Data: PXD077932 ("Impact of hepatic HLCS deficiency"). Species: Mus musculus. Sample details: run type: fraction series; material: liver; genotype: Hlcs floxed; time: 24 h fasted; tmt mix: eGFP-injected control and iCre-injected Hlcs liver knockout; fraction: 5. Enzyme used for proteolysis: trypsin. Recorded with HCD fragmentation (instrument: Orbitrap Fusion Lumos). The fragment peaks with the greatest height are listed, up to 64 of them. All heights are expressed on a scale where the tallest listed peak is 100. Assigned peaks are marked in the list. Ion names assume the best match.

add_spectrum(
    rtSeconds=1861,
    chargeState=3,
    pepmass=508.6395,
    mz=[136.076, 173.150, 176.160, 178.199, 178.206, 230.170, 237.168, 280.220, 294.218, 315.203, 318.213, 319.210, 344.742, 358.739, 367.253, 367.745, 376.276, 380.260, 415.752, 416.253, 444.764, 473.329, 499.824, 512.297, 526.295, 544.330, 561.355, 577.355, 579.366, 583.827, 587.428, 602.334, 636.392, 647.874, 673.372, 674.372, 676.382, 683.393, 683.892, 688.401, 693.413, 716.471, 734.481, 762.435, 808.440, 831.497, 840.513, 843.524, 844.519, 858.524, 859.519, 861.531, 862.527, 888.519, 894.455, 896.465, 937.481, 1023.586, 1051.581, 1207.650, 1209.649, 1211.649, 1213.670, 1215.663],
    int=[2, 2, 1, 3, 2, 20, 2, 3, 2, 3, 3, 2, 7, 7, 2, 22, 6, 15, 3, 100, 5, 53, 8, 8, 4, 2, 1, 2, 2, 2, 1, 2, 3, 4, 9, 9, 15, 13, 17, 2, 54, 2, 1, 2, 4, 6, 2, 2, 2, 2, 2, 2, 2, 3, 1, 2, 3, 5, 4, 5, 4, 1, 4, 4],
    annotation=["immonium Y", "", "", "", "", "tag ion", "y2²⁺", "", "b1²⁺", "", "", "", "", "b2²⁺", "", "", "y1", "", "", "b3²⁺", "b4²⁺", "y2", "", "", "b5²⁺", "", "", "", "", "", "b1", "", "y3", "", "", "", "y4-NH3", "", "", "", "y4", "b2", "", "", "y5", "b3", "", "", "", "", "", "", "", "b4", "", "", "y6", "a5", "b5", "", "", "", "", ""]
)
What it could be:
  (tmt)-K(tmt)EN(deam)GYPK(tmt): 99%
PTMs: a TMT 6/10/11-plex tag on the N-terminus, a TMT 6/10/11-plex tag on K1, deamidation on N3 and a TMT 6/10/11-plex tag on K7
Formula: C61[13C]12H117N12[15N]3O19
Explained intensity: 61%
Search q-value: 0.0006